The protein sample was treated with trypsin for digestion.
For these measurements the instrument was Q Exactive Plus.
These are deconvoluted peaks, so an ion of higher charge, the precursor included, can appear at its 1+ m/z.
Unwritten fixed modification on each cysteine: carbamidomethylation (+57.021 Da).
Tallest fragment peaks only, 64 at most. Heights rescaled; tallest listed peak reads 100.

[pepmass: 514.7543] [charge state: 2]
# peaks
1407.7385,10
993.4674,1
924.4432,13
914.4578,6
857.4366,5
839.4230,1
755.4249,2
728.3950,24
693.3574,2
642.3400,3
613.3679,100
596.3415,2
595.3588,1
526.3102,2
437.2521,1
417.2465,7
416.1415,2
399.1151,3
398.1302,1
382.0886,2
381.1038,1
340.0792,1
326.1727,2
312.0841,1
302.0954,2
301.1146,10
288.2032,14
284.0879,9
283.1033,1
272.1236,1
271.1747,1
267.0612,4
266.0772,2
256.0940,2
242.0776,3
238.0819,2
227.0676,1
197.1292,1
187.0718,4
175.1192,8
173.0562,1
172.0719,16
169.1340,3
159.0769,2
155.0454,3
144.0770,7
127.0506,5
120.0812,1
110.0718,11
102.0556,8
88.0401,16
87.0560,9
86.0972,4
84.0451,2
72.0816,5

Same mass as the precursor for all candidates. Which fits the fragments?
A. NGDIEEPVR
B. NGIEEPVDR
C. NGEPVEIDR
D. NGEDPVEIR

It's D: NGEDPVEIR. Matched b and y ions stand at 4 for A, 4 for B, 6 for C and 10 for D.

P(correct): 0.99
Peak assignments: 175.1192 [y1]; 288.2032 [y2]; 417.2465 [y3]; 613.3679 [y5]; 728.3950 [y6]; 857.4366 [y7]; 914.4578 [y8]; 172.0719 [b2]; 301.1146 [b3]; 416.1415 [b4]; 271.1747 [y2-NH3]; 595.3588 [y5-H2O]; 596.3415 [y5-NH3]; 839.4230 [y7-H2O]; 155.0454 [b2-NH3]; 283.1033 [b3-H2O]; 284.0879 [b3-NH3]; 398.1302 [b4-H2O]; 399.1151 [b4-NH3]; 87.0560 [a1]; 144.0770 [a2]; 159.0769 [internal-GE-CO]; 169.1340 [internal-PV-CO]; 187.0718 [internal-GE]; 197.1292 [internal-PV]; 326.1727 [internal-PVE]; 72.0816 [Imm-V]; 84.0451 [Imm-E-H2O]; 86.0972 [Imm-L/I]; 88.0401 [Imm-D]; 102.0556 [Imm-E]